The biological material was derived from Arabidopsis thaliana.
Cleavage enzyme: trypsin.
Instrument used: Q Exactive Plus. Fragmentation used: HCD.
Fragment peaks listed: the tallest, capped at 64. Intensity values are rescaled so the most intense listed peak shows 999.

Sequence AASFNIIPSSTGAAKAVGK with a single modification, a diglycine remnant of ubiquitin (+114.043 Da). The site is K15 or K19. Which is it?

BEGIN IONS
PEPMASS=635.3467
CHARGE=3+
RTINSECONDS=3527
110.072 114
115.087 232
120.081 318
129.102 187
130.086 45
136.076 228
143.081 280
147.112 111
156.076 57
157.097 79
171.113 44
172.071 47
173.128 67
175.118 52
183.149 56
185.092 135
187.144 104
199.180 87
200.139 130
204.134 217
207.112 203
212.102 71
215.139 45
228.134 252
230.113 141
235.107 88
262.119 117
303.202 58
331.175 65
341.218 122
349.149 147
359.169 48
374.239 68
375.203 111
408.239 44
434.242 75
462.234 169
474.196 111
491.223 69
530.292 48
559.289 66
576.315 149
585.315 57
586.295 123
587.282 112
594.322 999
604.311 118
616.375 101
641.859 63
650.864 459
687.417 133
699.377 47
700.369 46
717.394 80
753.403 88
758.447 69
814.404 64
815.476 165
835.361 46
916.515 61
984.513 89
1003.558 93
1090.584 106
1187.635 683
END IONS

AASFNIIPSSTGAAK[GG]AVGK, with K15 as the site. The signal assigned to y1 at 147.112, y2 at 204.134 and y4 at 374.239 is compatible with K15 and not with K19.

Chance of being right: 99%
Peaks accounted for: 147.112 -> y1; 204.134 -> y2; 303.202 -> y3; 374.239 -> y4; 616.375 -> y5; 687.417 -> y6; 758.447 -> y7; 815.476 -> y8; 408.239 -> y8(2+); 916.515 -> y9; 1003.558 -> y10; 1090.584 -> y11; 1187.635 -> y12; 594.322 -> y12(2+); 650.864 -> y13(2+); 143.081 -> b2; 230.113 -> b3; 491.223 -> b5; 604.311 -> b6; 717.394 -> b7; 129.102 -> y1-H2O; 130.086 -> y1-NH3; 585.315 -> y12-H2O(2+); 641.859 -> y13-H2O(2+); 212.102 -> b3-H2O; 359.169 -> b4-H2O; 474.196 -> b5-NH3; 586.295 -> b6-H2O; 587.282 -> b6-NH3; 699.377 -> b7-H2O; 700.369 -> b7-NH3; 115.087 -> a2; 576.315 -> a6; 157.097 -> int. VG; 171.113 -> int. AV; 185.092 -> int. PS; 200.139 -> int. NI-CO; 207.112 -> int. SF-CO; 228.134 -> int. NI; 235.107 -> int. SF; 262.119 -> int. FN; 341.218 -> int. NII; 349.149 -> int. SFN; 375.203 -> int. FNI; 462.234 -> int. SFNI; 120.081 -> Imm-F